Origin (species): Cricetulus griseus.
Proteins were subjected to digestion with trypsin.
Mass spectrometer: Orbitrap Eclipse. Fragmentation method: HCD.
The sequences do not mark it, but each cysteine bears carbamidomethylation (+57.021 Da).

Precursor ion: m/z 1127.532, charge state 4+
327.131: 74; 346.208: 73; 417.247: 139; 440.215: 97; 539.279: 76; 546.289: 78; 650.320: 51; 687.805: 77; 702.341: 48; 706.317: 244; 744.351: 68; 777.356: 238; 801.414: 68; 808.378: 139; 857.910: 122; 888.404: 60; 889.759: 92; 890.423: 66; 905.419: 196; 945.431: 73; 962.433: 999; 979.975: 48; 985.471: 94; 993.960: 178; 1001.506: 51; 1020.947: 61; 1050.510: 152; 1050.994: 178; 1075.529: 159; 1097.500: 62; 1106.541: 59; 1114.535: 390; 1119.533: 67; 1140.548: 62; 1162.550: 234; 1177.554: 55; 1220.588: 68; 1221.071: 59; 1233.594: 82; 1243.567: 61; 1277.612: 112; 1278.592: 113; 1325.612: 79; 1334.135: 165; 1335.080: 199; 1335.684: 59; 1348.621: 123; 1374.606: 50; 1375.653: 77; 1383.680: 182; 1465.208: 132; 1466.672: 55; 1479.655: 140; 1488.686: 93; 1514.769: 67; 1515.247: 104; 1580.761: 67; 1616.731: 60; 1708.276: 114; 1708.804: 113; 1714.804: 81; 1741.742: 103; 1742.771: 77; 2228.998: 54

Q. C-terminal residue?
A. Lysine, K.

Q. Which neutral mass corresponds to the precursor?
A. By the relation M = (m/z − 1.00728) × 4, M is 4506.099 Da.

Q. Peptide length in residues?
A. 40 residues in total.

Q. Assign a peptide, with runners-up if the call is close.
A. HKQEDSLFEEMLQVSNAIQPDNIVYVMDASIGQACEAQAK 0.99

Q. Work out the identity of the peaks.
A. 327.131: int(PDN), 346.208: y3+, 417.247: y4+, 440.215: int(PDNI), 546.289: y5+, 687.805: b11++, 706.317: y6+, 744.351: b12++, 777.356: y7+, 808.378: b13++, 857.910: b14++, 888.404: y8-NH3+, 889.759: b23+++, 905.419: y8+, 962.433: y9+, 985.471: b8+, 993.960: b17++, 1050.510: b18++, 1075.529: y10+, 1097.500: b9-NH3+, 1114.535: b9+, 1140.548: y21++, 1162.550: y11+, 1220.588: b21++, 1233.594: y12+, 1243.567: b10+, 1277.612: b22++, 1325.612: b23-NH3++, 1334.135: b23++, 1348.621: y13+, 1374.606: b11+, 1383.680: b24++, 1465.208: b25++, 1479.655: y14+, 1514.769: b26++, 1708.276: b30-NH3++, 1714.804: b14+

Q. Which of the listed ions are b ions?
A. b8, b9, b10, b11, b12, b13, b14, b17, b18, b21, b22, b23, b24, b25 and b26.